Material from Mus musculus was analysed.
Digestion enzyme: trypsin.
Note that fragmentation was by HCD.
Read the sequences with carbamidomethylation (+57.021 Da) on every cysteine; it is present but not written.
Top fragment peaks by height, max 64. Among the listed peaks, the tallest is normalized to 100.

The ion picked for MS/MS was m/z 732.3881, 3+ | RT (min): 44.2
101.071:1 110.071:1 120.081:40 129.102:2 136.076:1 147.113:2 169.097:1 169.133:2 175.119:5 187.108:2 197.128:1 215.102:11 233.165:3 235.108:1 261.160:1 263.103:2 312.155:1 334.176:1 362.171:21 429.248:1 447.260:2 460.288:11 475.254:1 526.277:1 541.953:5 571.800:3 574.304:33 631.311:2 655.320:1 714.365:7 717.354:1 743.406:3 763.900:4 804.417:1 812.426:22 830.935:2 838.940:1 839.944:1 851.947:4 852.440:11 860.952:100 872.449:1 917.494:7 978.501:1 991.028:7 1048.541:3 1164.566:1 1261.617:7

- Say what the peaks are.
  175.119	y1 +R
460.288	y4 +ATI
743.406	y7 +PAD
872.449	y8 +E
571.800	y10++ +NR
714.365	y13++ +GVE
763.900	y14++ +V
812.426	y15++ +P
860.952	y16++ +P
917.494	y17++ +L
991.028	y18++ +F
1048.541	y19++ +D
215.102	b2 +VD
362.171	b3 +F
475.254	b4 +L
851.947	y16-H2O++
852.440	y16-NH3++
187.108	a2
334.176	a3
447.260	a4
169.097	int(PA)
169.133	int(PV-CO)
197.128	int(PV)
233.165	int(FL-CO)
235.108	int(DF-CO)
261.160	int(FL)
263.103	int(DF)
120.081	imm F

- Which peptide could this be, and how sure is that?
  VDFLPPVGVENREPADATIR (prob. 0.99)

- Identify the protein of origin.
  Mannosyl-oligosaccharide 1,2-alpha-mannosidase IA (Man1a1, P45700), residues 176 to 195; number of other genes with the same peptide: 1.

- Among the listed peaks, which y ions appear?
  y1, y4, y7, y8, y10, y13, y14, y15, y16, y17, y18 and y19.